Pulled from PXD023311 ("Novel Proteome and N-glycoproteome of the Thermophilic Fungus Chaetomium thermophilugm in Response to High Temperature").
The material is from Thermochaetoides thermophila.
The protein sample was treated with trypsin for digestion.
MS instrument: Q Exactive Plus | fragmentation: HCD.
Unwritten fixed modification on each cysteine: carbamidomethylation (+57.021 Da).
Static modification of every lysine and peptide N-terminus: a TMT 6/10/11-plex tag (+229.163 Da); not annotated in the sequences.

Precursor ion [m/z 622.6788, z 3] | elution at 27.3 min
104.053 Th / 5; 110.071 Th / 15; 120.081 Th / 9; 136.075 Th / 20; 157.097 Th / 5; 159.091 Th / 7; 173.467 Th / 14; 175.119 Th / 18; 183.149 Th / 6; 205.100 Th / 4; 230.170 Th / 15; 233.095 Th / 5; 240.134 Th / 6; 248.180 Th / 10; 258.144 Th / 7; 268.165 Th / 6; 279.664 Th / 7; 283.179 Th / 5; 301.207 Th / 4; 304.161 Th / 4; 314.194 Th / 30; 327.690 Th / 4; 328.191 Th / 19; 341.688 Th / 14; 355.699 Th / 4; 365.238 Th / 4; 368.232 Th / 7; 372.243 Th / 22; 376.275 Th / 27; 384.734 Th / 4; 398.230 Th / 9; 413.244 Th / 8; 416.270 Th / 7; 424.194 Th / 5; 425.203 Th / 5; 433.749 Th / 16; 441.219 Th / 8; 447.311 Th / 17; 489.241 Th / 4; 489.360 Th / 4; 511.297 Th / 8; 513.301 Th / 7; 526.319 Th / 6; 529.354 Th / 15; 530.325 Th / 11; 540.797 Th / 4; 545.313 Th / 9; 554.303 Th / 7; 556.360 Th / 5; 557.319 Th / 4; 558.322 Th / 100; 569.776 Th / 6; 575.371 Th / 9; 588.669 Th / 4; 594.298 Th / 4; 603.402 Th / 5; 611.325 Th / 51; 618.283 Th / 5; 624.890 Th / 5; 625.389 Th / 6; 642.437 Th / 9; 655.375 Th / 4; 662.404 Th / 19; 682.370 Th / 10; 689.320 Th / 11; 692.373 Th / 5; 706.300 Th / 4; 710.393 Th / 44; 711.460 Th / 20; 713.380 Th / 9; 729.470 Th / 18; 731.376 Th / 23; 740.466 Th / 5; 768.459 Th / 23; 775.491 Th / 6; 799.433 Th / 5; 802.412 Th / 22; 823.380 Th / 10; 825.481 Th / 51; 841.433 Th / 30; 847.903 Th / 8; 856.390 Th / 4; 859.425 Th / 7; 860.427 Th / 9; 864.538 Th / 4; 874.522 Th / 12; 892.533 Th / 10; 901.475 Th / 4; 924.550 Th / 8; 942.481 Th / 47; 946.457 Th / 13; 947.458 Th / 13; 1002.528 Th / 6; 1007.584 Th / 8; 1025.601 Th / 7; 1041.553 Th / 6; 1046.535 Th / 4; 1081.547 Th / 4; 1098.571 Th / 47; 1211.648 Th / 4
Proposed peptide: AAWPIGVTMVGIHER
Reliability: 99%
Modified residues: only the fixed ones | Formula: C82[13C]4H137N22[15N]O21S | Mass error: -2.1 ppm | Protein match: Pre-mRNA-splicing factor 18 (CTHT_0024370, G0S5D0) | Protein positions: 310-324 | Measured neutral mass: 1865.015 Da
Marked peaks:
- 175.119: y1 +R
- 304.161: y2 +E
- 441.219: y3 +H
- 554.303: y4 +I
- 611.325: y5 +G
- 710.393: y6 +V
- 355.699: y6(2+)
- 841.433: y7 +M
- 942.481: y8 +T
- 1041.553: y9 +V
- 1098.571: y10 +G
- 1211.648: y11 +I
- 301.207: b1 +A
- 372.243: b2 +A
- 558.322: b3 +W
- 655.375: b4 +P
- 768.459: b5 +I
- 825.481: b6 +G
- 924.550: b7 +V
- 1025.601: b8 +T
- 424.194: y3-NH3
- 594.298: y5-NH3
- 1081.547: y10-NH3
- 1007.584: b8-H2O
- 530.325: a3
- 740.466: a5
- 157.097: int GV
- 205.100: int TM-CO
- 233.095: int TM
- 240.134: int GVT-H2O
- 258.144: int GVT
- 268.165: int PIG
- 104.053: immonium M
- 110.071: immonium H
- 159.091: immonium W
- 230.170: whole tag